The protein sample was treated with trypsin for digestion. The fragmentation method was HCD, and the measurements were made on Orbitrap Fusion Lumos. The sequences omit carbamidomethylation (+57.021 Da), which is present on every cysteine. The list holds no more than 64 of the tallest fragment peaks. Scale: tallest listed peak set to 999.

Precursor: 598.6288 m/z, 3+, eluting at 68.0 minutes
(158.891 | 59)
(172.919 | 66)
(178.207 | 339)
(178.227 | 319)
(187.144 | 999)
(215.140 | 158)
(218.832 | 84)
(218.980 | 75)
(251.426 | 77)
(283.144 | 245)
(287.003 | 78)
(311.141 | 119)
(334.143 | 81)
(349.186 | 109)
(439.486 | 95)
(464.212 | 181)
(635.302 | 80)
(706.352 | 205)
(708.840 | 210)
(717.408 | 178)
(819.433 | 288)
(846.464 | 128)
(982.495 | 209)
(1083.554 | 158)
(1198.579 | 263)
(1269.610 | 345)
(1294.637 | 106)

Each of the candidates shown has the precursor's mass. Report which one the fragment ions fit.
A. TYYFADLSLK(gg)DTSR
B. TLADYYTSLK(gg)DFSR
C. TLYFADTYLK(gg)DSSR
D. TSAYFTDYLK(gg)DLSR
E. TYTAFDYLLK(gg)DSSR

Candidate C. Matched b and y ions: 0 for A, 1 for B, 11 for C, 0 for D and 4 for E.

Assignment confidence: 99%
What each peak is: y_3 = 349.186, y_4 = 464.212, y_5 = 706.352, y_6 = 819.433, y_7 = 982.495, y_8 = 1083.554, y_9 = 1198.579, y_10 = 1269.610, y_10^2 = 635.302, y_11^2 = 708.840, b_2 = 215.140, a_2 = 187.144, int(YF-CO) = 283.144, int(YF) = 311.141, int(FAD) = 334.143